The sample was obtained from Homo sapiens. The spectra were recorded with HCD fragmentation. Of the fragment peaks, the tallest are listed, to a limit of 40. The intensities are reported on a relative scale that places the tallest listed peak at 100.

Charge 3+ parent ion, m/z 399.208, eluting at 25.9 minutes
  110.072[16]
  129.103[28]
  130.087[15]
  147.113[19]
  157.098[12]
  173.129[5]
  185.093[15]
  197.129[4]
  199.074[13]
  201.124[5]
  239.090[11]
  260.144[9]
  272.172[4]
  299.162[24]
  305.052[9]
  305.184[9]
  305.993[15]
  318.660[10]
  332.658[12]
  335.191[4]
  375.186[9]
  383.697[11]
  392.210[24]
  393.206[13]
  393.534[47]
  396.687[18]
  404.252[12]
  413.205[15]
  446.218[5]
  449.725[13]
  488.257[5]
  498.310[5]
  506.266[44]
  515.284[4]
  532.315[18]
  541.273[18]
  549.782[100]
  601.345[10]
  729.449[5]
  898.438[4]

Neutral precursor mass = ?
M = (m/z − 1.00728) × 3 = 1194.602 Da.

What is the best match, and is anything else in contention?
PSLDNHQVSAK, secure

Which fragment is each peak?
[(147.113, "y1"), (305.184, "y3"), (404.252, "y4"), (532.315, "y5"), (335.191, "y6++"), (392.210, "y7++"), (898.438, "y8"), (449.725, "y8++"), (506.266, "y9++"), (549.782, "y10++"), (185.093, "b2"), (413.205, "b4"), (332.658, "b6++"), (396.687, "b7++"), (446.218, "b8++"), (129.103, "y1-H2O"), (130.087, "y1-NH3"), (201.124, "y2-NH3"), (515.284, "y5-NH3"), (383.697, "y7-NH3++"), (541.273, "y10-NH3++"), (157.098, "a2"), (393.206, "parent-H2O+++"), (393.534, "parent-NH3+++"), (110.072, "immonium H")]